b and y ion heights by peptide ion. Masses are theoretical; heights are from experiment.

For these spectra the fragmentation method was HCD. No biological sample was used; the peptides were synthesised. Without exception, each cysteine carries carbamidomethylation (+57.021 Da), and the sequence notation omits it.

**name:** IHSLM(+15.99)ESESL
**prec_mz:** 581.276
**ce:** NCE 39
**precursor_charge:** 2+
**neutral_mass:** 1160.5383
110.071; 25 imm(H) | 132.102; 100 y1 | 219.134; 78 y2 |
251.150; 70 b2 | 299.655; 6 b5^2 | 338.182; 49 b3 |
364.176; 3 b6^2 | 407.692; 3 b7^2 | 451.266; 25 b4 |
598.302; 30 b5 | 727.344; 22 b6 | 814.376; 43 b7 |
824.371; 2 y7 | 943.419; 8 b8 | 1030.451; 2 b9

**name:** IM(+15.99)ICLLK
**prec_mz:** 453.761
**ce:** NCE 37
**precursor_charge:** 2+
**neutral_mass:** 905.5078
147.113; 100 y1 | 260.197; 67 y2 | 261.127; 91 b2 |
373.281; 44 y3 | 374.211; 20 b3 | 533.312; 82 y4 |
534.241; 38 b4 | 646.396; 71 y5 | 793.431; 43 y6

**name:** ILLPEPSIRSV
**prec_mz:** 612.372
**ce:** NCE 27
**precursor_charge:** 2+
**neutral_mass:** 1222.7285
118.086; 1 y1 | 205.118; 1 y2 | 227.175; 78 b2 |
281.171; 1 y5^2 | 329.698; 7 y6^2 | 340.259; 11 b3 |
361.219; 1 y3 | 394.219; 1 y7^2 | 437.312; 1 b4 |
442.745; 53 y8^2 | 474.303; 1 y4 | 499.287; 33 y9^2 |
561.336; 1 y5 | 566.355; 1 b5 | 658.388; 45 y6 |
787.431; 6 y7 | 884.484; 100 y8 | 997.568; 13 y9 |
1110.652; 2 y10